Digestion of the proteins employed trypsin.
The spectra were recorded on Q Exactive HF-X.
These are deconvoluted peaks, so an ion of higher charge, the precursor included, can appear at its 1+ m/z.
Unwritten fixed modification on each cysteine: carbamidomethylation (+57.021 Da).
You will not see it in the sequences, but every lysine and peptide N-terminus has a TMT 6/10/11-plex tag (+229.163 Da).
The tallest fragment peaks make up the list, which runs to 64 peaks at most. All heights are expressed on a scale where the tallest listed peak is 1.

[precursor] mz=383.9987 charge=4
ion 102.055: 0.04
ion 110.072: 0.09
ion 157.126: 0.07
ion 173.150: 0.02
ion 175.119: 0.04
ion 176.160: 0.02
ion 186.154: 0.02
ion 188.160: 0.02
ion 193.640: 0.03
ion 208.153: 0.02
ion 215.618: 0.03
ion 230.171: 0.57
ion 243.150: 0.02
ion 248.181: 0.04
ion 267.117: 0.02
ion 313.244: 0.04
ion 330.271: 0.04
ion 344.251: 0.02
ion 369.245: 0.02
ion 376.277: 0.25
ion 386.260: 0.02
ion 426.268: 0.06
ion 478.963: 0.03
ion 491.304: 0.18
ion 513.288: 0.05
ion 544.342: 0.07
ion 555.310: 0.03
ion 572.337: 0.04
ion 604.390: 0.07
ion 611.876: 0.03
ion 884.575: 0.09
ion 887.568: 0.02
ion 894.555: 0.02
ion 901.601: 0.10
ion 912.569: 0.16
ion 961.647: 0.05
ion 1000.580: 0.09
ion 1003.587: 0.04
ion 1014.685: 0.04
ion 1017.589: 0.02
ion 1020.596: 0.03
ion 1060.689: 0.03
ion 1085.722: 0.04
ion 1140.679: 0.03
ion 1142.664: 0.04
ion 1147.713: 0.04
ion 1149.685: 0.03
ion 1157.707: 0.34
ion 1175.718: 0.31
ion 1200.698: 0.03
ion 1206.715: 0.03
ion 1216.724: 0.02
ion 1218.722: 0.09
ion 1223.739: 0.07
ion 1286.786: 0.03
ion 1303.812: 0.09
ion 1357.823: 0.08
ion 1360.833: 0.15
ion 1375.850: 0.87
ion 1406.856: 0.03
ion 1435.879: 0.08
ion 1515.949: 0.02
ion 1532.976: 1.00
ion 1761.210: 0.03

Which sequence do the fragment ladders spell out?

Precursor neutral mass is 1531.966 Da (m/z 383.9987, charge state 4+).

y ladder (C-terminus first), start = water + proton (19.018):
y1 376.277: +357.259 = K(+229.16)
y2 491.304: +115.027 = D
y3 604.390: +113.086 = L/I
y4 961.647: +357.257 = K(+229.16)
y(n) 1147.713: +186.066 = a mass that would fit W, or A + D, or E + G
End of the y ladder to MH+: 385.26 = R with the terminal +229.16

b series read N-terminus first; origin at a proton (1.007):
b(n) 572.337: +571.330 = a mass that would fit R + W, after taking off the terminal +229.16
b(n) 1157.707: +585.370 = a gap, left open
Delta mass, final b ion to full peptide (MH+ minus water): 357.26 = K(+229.16)

Partial sequence: R{186.066}KLDK. Leu and Ile weigh the same, so both are written L.

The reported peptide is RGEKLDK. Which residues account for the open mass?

186.066 Da is GE, whose residues add up to 186.064.
Total: 1531.965 Da calculated, 1531.966 Da from the precursor.

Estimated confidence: secure
Ion assignments: 102.06 (immonium E), 193.64 (b1++), 230.17 (whole tag), 376.28 (y1), 426.27 (b2-NH3), 491.30 (y2), 544.34 (a3), 555.31 (b3-NH3), 572.34 (b3), 604.39 (y3), 912.57 (b4-NH3), 961.65 (y4), 1140.68 (b6-NH3), 1147.71 (y6), 1157.71 (b6), 1532.98 (p)